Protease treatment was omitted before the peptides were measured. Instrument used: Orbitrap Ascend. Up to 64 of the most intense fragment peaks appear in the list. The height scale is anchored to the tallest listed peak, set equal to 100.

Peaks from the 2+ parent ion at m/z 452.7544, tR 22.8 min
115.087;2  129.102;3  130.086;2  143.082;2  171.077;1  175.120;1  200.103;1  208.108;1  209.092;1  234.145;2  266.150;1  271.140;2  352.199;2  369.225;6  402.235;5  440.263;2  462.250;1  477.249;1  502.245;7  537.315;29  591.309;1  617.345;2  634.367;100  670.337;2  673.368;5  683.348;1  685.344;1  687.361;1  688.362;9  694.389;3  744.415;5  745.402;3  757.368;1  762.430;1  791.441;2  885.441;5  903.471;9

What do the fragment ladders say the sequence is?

Precursor at m/z 452.7544 and 2+, hence neutral mass 903.494 Da.

With water plus a proton (19.018) as the starting point, the y ladder from the C-terminus reads:
y1 175.120: +156.102 = R
y3 369.225: +194.105 = maybe P + P
y4 440.263: +71.038 = A
y5 537.315: +97.052 = P
y6 634.367: +97.052 = P
y7 762.430: +128.063 = Q
Delta mass, final y ion to intact peptide (MH+): 142.07 = maybe A + A

b ions: N-terminus first, starting mass one proton (1.007):
b2 143.082: +142.075 = maybe A + A
b3 271.140: +128.058 = Q

From these steps alone: <gap 142.075>QPPA<gap 194.105>R.

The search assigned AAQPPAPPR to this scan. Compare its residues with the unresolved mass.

The gap of 142.075 is AA, calculated 142.074.
The gap of 194.105 is PP, calculated 194.106.
The peptide's calculated mass is 903.493 Da.

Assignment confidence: firm
Peaks accounted for: y1 +R = 175.120; y3 +PP = 369.225; y4 +A = 440.263; y5 +P = 537.315; y6 +P = 634.367; y7 +Q = 762.430; b2 +AA = 143.082; b3 +Q = 271.140; y3-NH3 = 352.199; y6-NH3 = 617.345; y7-NH3 = 745.402; a2 = 115.087; int. AQ = 200.103; int. PPA = 266.150